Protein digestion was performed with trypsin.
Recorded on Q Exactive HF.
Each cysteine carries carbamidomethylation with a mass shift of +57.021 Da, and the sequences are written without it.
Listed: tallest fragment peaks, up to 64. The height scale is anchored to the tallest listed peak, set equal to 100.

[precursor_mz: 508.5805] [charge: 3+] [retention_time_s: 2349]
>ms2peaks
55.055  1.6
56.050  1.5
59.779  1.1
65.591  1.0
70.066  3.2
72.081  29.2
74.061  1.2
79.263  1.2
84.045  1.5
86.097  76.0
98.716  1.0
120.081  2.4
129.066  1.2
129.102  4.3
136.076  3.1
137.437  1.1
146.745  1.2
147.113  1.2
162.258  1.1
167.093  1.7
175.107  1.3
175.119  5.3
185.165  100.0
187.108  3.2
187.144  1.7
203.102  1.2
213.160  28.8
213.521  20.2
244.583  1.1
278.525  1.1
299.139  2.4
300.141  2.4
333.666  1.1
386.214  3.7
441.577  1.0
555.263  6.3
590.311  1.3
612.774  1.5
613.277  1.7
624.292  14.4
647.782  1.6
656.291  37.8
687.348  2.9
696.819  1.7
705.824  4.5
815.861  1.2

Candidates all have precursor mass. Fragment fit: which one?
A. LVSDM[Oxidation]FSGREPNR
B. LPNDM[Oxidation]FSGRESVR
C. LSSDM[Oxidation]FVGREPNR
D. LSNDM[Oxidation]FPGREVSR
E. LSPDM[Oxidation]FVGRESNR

Best fit: A
For the b and y ions, the match counts are 7 for A, 2 for B, 3 for C, 2 for D and 2 for E.

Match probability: 0.99
Interpreted peaks:
mz,ion
70.066,immonium P
72.081,immonium V
84.045,immonium E-H2O
86.097,immonium L/I
120.081,immonium F
175.119,y1
185.165,a2
187.108,internal VS
213.160,b2
386.214,y3
555.263,y9²⁺
612.774,y10²⁺
613.277,y10²⁺ isotope
624.292,y11-CH4SO²⁺
647.782,y11-NH3²⁺
656.291,y11²⁺
696.819,y12-H2O²⁺
705.824,y12²⁺